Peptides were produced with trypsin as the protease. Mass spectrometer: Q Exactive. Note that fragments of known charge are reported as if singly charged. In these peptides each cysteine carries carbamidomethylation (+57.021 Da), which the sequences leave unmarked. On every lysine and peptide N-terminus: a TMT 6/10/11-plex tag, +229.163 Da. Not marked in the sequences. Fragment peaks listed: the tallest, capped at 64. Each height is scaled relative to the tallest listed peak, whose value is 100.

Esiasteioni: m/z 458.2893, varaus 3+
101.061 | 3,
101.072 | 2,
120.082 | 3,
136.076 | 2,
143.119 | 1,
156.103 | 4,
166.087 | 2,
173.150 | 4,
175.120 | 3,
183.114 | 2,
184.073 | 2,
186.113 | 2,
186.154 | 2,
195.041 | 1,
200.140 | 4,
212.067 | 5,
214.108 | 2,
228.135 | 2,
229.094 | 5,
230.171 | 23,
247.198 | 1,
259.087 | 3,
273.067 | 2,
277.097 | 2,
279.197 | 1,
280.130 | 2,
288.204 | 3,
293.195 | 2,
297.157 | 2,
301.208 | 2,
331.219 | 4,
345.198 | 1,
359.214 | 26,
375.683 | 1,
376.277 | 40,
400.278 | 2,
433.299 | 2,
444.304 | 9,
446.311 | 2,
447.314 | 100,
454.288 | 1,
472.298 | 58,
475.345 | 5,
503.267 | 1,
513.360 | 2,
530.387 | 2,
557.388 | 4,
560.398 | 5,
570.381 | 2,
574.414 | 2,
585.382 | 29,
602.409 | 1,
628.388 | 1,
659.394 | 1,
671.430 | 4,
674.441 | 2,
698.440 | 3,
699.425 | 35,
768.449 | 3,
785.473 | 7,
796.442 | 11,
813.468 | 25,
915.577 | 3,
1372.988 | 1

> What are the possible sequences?
  ELINNIAK 99%

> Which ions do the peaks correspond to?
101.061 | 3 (unassigned),
101.072 | 2 (unassigned),
120.082 | 3 (unassigned),
136.076 | 2 (unassigned),
143.119 | 1 (unassigned),
156.103 | 4 (unassigned),
166.087 | 2 (unassigned),
173.150 | 4 (unassigned),
175.120 | 3 (unassigned),
183.114 | 2 (unassigned),
184.073 | 2 (unassigned),
186.113 | 2 (unassigned),
186.154 | 2 (unassigned),
195.041 | 1 (unassigned),
200.140 | 4 (internal IN-CO),
212.067 | 5 (unassigned),
214.108 | 2 (unassigned),
228.135 | 2 (internal IN),
229.094 | 5 (internal NN),
230.171 | 23 (intact tag),
247.198 | 1 (unassigned),
259.087 | 3 (unassigned),
273.067 | 2 (unassigned),
277.097 | 2 (unassigned),
279.197 | 1 (unassigned),
280.130 | 2 (unassigned),
288.204 | 3 (unassigned),
293.195 | 2 (unassigned),
297.157 | 2 (unassigned),
301.208 | 2 (unassigned),
331.219 | 4 (a1),
345.198 | 1 (unassigned),
359.214 | 26 (b1),
375.683 | 1 (unassigned),
376.277 | 40 (y1),
400.278 | 2 (unassigned),
433.299 | 2 (unassigned),
444.304 | 9 (a2),
446.311 | 2 (unassigned),
447.314 | 100 (y2),
454.288 | 1 (b2-H2O),
472.298 | 58 (b2),
475.345 | 5 (unassigned),
503.267 | 1 (unassigned),
513.360 | 2 (unassigned),
530.387 | 2 (unassigned),
557.388 | 4 (a3),
560.398 | 5 (y3),
570.381 | 2 (unassigned),
574.414 | 2 (unassigned),
585.382 | 29 (b3),
602.409 | 1 (unassigned),
628.388 | 1 (unassigned),
659.394 | 1 (unassigned),
671.430 | 4 (a4),
674.441 | 2 (y4),
698.440 | 3 (unassigned),
699.425 | 35 (b4),
768.449 | 3 (unassigned),
785.473 | 7 (a5),
796.442 | 11 (b5-NH3),
813.468 | 25 (b5),
915.577 | 3 (unassigned),
1372.988 | 1 (unassigned)

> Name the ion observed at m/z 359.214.
You are looking at b1 at m/z 359.214, which corresponds to the first residue (E), charge 1+.